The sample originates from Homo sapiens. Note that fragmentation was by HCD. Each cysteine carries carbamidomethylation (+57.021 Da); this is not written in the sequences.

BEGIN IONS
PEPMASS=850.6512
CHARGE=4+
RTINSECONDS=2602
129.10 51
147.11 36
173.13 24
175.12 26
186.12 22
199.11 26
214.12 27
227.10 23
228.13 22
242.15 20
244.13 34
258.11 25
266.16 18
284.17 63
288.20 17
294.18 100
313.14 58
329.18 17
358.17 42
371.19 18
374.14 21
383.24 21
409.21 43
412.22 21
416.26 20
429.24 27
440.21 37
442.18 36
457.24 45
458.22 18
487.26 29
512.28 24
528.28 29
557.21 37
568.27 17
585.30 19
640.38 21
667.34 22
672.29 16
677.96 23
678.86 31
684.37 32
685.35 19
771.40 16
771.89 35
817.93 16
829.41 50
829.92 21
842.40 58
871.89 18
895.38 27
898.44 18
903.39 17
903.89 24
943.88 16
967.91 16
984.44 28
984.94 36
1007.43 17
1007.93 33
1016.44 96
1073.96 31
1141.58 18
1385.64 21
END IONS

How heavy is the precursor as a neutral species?
Neutral mass: 3398.576 Da; formula: (m/z − 1.00728) × 4.

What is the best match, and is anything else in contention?
  SGVNVAGVSLQELNPEM[Oxidation]GTDNDSENWKEVHK 99%

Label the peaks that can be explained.
y17 2+ 1016.44, y2 284.17, y1-H2O 129.10, b5 457.24, b4 358.17, b5-NH3 440.21, y1 147.11, y17-CH4SO 2+ isotope 984.94, b3 244.13, y17-NH3 2+ 1007.93, b8 684.37, b6 528.28, y17-CH4SO 2+ 984.44, a5 429.24, y15 2+ isotope 903.89, y4 512.28, y17 3+ 677.96, b8-NH3 667.34, int(VAG) 228.13, y5 640.38, y3 383.24, int(PEM[Oxidation]) 374.14, y11 1385.64, b7 585.30, y2-H2O 266.16, b12 1141.58, int(LQE) 371.19, b7-NH3 568.27, y15 2+ 903.39, y17-H2O 2+ 1007.43, int(SLQ) 329.18, b9 771.40, y16 2+ 967.91

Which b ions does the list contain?
b3, b4, b5, b6, b7, b8, b9 and b12.

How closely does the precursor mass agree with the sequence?
Theoretical m/z 850.6494; mass error +2.1 ppm.

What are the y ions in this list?
y1, y2, y3, y4, y5, y11, y15, y16 and y17.